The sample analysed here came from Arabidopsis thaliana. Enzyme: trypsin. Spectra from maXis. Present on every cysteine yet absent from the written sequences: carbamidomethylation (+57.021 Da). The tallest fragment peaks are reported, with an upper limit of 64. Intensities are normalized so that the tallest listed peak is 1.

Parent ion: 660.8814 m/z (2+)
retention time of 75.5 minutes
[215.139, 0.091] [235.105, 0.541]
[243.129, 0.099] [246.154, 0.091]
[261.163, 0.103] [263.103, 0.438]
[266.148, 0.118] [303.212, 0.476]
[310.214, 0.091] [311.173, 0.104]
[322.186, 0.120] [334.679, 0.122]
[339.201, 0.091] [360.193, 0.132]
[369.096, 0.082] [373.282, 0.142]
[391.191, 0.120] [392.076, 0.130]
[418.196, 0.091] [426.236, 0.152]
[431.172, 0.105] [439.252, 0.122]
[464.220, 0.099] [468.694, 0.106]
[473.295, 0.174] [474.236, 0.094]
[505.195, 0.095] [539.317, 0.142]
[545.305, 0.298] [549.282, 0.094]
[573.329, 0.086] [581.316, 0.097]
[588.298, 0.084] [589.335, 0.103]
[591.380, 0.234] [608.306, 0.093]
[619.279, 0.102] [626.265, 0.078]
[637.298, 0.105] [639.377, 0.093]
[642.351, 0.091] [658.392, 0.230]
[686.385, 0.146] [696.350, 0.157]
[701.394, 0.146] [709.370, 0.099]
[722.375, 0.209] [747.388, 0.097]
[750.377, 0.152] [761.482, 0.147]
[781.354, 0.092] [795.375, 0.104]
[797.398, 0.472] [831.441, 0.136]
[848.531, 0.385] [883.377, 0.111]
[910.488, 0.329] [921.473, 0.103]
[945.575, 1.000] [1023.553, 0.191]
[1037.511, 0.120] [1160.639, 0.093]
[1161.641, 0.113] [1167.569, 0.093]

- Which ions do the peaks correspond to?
  y3: 373.282
y5: 591.380
y7: 761.482
y8: 848.531
y9: 945.575
y9(2+): 473.295
b2: 263.103
a2: 235.105
internal PSGIA: 426.236

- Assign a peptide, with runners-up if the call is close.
  DFIPSGIAFLLK
Certainty: almost certain

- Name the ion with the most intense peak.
  The peak at m/z 945.575 is assigned to y9, which represents the last 9 residues (PSGIAFLLK), charge 1+.

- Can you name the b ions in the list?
  b2.

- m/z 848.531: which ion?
  The identity of the m/z 848.531 peak is y8: the last 8 residues (SGIAFLLK), charge 1+.